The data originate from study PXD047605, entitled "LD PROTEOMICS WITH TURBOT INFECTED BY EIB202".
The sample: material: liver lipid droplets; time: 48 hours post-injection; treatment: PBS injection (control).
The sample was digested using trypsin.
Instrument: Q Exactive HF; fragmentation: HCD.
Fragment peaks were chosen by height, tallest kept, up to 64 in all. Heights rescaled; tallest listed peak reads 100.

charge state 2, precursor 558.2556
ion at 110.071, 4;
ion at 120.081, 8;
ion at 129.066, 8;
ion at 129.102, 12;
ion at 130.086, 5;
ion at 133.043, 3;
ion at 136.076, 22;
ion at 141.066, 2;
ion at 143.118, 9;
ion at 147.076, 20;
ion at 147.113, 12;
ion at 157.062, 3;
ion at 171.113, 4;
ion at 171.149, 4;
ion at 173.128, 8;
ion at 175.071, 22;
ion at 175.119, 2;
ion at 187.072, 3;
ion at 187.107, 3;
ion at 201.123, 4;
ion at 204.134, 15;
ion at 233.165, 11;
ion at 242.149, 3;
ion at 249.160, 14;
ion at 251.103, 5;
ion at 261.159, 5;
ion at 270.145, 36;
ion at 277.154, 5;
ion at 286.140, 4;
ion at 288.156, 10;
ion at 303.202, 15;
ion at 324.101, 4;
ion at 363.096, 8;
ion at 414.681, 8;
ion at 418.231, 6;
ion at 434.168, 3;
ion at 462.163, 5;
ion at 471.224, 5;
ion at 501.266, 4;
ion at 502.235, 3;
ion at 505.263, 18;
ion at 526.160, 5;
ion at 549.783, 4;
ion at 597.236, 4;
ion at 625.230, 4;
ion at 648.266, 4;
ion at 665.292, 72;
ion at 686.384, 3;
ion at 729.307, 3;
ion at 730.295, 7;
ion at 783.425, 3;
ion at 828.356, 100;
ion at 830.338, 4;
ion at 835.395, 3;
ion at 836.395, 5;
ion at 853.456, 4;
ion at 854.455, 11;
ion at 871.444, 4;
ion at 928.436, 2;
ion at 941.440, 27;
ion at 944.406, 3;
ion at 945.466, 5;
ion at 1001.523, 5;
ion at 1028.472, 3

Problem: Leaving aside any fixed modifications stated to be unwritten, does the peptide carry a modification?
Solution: Yes, the following: carbamidomethylation on C5.

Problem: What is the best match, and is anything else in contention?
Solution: SSLYC[Carbamidomethyl]SDVGK
How sure: secure, 99%

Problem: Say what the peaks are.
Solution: y1-18 (129.102) | y1-17 (130.086) | C(cam) immonium (133.043) | Y immonium (136.076) | a2 (147.076) | y1 (147.113) | b2-18 (157.062) | internal SL-28 (173.128) | b2 (175.071) | y2-17 (187.107) | internal SL (201.123) | y2 (204.134) | internal LY-28 (249.160) | b3-18 (270.145) | internal LY (277.154) | b3 (288.156) | y3 (303.202) | internal YC[Carbamidomethyl] (324.101) | internal C[Carbamidomethyl]SD (363.096) | y7^2 (414.681) | y4 (418.231) | internal C[Carbamidomethyl]SDV (462.163) | y8^2 (471.224) | y5 (505.263) | internal YC[Carbamidomethyl]SD (526.160) | y6-17 (648.266) | y6 (665.292) | y7 (828.356) | y8 (941.440) | y9 (1028.472)

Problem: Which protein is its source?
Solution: 2-oxoadipate dehydrogenase complex component E1 (SMAX5B_009914, A0A2U9BWW6), residues 384 to 393; number of other genes with the same peptide: 2.

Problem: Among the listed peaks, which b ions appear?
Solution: b2 and b3.

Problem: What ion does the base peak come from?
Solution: The peak at m/z 828.356 is assigned to y7, which represents the last 7 residues (YCSDVGK), charge 1+.

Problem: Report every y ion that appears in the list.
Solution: y1, y2, y3, y4, y5, y6, y7, y8 and y9.